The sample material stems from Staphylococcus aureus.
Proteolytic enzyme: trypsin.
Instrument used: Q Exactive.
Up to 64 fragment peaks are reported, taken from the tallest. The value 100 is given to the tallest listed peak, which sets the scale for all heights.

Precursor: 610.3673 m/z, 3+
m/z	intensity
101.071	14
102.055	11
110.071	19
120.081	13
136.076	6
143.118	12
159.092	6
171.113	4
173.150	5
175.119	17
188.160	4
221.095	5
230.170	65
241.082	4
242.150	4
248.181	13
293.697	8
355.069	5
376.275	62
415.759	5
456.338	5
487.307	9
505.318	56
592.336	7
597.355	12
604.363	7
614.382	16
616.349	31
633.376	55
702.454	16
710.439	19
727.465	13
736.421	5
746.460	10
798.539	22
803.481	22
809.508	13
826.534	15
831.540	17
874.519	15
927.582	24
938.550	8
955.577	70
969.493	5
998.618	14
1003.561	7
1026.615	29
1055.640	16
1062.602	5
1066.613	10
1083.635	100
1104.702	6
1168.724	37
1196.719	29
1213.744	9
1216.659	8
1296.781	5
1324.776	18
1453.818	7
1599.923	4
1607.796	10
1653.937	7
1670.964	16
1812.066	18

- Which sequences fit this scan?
  [+229.1629]-VREIVEAGLQEK[+229.1629], very high

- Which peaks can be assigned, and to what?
  101.071 = immonium Q, 102.055 = immonium E, 143.118 = int. GL-CO, 171.113 = int. GL, 230.170 = intact tag, 242.150 = int. LQ, 376.275 = y1, 487.307 = y2-H2O, 505.318 = y2, 597.355 = b3-NH3, 604.363 = precursor-H2O+++, 614.382 = b3, 616.349 = y3-NH3, 633.376 = y3, 710.439 = b4-NH3, 727.465 = b4, 746.460 = y4, 798.539 = a5, 803.481 = y5, 809.508 = b5-NH3, 826.534 = b5, 874.519 = y6, 927.582 = a6, 938.550 = b6-NH3, 955.577 = b6, 998.618 = a7, 1003.561 = y7, 1026.615 = b7, 1055.640 = a8, 1066.613 = b8-NH3, 1083.635 = b8, 1168.724 = a9, 1196.719 = b9, 1296.781 = a10, 1324.776 = b10, 1453.818 = b11

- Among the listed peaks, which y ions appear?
  y1, y2, y3, y4, y5, y6 and y7.